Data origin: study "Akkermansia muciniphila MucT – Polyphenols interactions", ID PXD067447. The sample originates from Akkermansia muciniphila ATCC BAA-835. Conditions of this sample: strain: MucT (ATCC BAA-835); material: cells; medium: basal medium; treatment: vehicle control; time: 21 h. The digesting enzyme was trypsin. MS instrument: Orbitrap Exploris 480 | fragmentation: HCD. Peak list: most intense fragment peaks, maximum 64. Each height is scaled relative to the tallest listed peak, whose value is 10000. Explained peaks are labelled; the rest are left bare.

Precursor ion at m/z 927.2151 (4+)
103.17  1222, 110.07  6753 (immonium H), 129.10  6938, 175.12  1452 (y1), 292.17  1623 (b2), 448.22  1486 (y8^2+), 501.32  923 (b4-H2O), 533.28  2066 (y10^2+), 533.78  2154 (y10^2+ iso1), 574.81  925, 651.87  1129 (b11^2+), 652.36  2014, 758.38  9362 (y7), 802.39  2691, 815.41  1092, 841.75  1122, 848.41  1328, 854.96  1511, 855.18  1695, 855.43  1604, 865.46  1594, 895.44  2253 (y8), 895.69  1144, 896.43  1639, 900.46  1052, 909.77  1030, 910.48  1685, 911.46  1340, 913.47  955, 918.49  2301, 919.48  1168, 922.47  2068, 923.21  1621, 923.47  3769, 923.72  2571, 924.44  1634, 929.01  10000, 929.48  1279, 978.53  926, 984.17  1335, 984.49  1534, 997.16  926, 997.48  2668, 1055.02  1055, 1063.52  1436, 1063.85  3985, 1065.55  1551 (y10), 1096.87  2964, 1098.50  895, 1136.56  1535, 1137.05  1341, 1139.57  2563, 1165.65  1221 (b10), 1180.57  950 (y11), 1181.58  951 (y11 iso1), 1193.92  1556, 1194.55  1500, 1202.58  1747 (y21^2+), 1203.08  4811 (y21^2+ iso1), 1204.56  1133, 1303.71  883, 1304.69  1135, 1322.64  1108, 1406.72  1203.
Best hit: KYKVSLFDALHPLSDHPEWYVDGLHPTEQGAR
Assignment confidence: strong
PTMs: none | Precursor error: -1.7 ppm | Bonds covered: 8 of 31 | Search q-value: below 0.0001 | Protein match: Lipolytic protein G-D-S-L family (Amuc_0455, B2UNI1) | Residues: 191-222 | Protein's organism: Akkermansia muciniphila | Measured neutral mass: 3704.831 Da